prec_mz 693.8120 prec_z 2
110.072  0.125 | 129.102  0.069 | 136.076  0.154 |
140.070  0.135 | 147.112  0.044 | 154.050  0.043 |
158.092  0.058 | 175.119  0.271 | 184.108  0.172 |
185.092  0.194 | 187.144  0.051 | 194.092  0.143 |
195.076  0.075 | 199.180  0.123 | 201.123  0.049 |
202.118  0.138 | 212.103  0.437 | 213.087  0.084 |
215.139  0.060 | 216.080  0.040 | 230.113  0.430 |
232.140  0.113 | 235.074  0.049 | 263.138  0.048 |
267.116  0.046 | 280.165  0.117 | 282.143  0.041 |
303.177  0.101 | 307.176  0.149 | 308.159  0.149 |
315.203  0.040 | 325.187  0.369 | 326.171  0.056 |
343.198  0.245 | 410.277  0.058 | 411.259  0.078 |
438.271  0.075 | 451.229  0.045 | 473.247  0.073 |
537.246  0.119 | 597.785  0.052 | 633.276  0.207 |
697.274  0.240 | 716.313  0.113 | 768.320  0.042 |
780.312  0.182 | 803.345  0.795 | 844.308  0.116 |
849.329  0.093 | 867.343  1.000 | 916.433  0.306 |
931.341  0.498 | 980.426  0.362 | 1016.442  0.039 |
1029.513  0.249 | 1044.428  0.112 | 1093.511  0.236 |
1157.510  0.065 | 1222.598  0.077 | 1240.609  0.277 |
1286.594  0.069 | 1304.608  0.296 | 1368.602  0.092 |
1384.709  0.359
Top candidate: QTLISM(+15.99)C(+57.02)SM(+15.99)AGR - high
Elemental formula: C53H95N17O20S3; Calculated mass: 1385.6101 Da; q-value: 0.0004
Peak labels:
110.072  0.125 [?] | 129.102  0.069 [?] | 136.076  0.154 [?] |
140.070  0.135 [?] | 147.112  0.044 [?] | 154.050  0.043 [?] |
158.092  0.058 [y1-17] | 175.119  0.271 [y1] | 184.108  0.172 [?] |
185.092  0.194 [?] | 187.144  0.051 [?] | 194.092  0.143 [?] |
195.076  0.075 [?] | 199.180  0.123 [?] | 201.123  0.049 [?] |
202.118  0.138 [a2] | 212.103  0.437 [b2-18] | 213.087  0.084 [b2-17] |
215.139  0.060 [?] | 216.080  0.040 [?] | 230.113  0.430 [b2] |
232.140  0.113 [y2] | 235.074  0.049 [?] | 263.138  0.048 [?] |
267.116  0.046 [?] | 280.165  0.117 [?] | 282.143  0.041 [?] |
303.177  0.101 [y3] | 307.176  0.149 [?] | 308.159  0.149 [?] |
315.203  0.040 [a3] | 325.187  0.369 [b3-18] | 326.171  0.056 [b3-17] |
343.198  0.245 [b3] | 410.277  0.058 [?] | 411.259  0.078 [?] |
438.271  0.075 [b4-18] | 451.229  0.045 [?] | 473.247  0.073 [y5-64] |
537.246  0.119 [y5] | 597.785  0.052 [?] | 633.276  0.207 [y6-64] |
697.274  0.240 [y6] | 716.313  0.113 [?] | 768.320  0.042 [?] |
780.312  0.182 [y7-64] | 803.345  0.795 [?] | 844.308  0.116 [y7] |
849.329  0.093 [?] | 867.343  1.000 [y8-64] | 916.433  0.306 [?] |
931.341  0.498 [y8] | 980.426  0.362 [y9-64] | 1016.442  0.039 [?] |
1029.513  0.249 [?] | 1044.428  0.112 [y9] | 1093.511  0.236 [y10-64] |
1157.510  0.065 [y10] | 1222.598  0.077 [?] | 1240.609  0.277 [?] |
1286.594  0.069 [?] | 1304.608  0.296 [?] | 1368.602  0.092 [?] |
1384.709  0.359 [?]

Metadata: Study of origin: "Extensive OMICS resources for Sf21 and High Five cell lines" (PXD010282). The study covers Spodoptera frugiperda and Trichoplusia ni. Experimental condition: strain: Sf21; material: cells; extract: tryptic peptides, high pH reversed-phase prefractionated; method: MaxQuant Andromeda peak list, HCD FTMS. Proteins were proteolysed with trypsin. The peak lists were processed by MaxQuant, which moves fragments of known charge to their 1+ m/z.